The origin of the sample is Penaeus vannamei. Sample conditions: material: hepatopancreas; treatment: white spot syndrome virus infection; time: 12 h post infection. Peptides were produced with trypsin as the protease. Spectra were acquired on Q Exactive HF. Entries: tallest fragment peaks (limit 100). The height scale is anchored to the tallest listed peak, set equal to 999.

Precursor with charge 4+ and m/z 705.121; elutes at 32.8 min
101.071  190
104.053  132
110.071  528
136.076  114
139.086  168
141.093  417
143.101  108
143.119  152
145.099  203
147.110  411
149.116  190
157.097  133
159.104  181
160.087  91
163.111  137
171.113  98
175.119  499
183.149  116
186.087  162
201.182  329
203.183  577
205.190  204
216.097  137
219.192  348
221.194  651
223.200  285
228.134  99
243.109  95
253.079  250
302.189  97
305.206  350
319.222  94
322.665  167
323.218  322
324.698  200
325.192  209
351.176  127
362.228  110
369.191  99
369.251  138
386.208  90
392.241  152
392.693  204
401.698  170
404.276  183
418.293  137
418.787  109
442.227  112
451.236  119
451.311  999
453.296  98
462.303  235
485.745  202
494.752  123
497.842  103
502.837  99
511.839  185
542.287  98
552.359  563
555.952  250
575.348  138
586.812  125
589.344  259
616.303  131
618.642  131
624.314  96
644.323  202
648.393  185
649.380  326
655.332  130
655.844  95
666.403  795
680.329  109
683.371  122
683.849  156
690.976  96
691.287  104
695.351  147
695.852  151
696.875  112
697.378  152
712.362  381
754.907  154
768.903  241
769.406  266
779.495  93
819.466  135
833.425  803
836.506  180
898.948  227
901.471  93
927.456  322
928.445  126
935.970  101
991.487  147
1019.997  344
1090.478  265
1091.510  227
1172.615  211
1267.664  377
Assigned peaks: y1 = 451.311, y2 = 552.359, y3 = 666.403, y4 = 779.495, y5 = 836.506, y12^2+ = 754.907, b1 = 392.241, b3 = 644.323, b3^2+ = 322.665, b4^2+ = 351.176, b5^2+ = 401.698, b6 = 901.471, b6^2+ = 451.236, b7^2+ = 494.752, b9 = 1172.615, b9^2+ = 586.812, b10^2+ = 655.332, b11^2+ = 683.849, b12^2+ = 712.362, b13^2+ = 768.903, b14^2+ = 833.425, b14^3+ = 555.952, b15^2+ = 898.948, b16^2+ = 927.456, b16^3+ = 618.642, b17^2+ = 991.487, b18^2+ = 1019.997, b18^3+ = 680.329, y3-H2O = 648.393, y3-NH3 = 649.380, y3-H2O^2+ = 324.698, y3-NH3^2+ = 325.192, b5-H2O^2+ = 392.693, b6-H2O^2+ = 442.227, b7-H2O^2+ = 485.745, b8-H2O^2+ = 542.287, internal GI = 171.113, internal GQ = 186.087, internal NT = 216.097, internal LN = 228.134, internal GQG = 243.109, imm. Q = 101.071, imm. M = 104.053, imm. H = 110.071, b13^2+ 13C = 769.406
Ranking:
1. (+304.21)-SHDGTVSIAHGGIEMGQGLNTK(+304.21) (0.99)
Calculated monoisotopic mass: 2816.4700 Da | Share of listed intensity explained: 50% | Backbone bonds with an ion: 19 of 21 | Neutral mass: 2816.455 Da | Peptide ends: one end was not made by the enzyme | Stretches of unproven order: H2-D3, I8-A9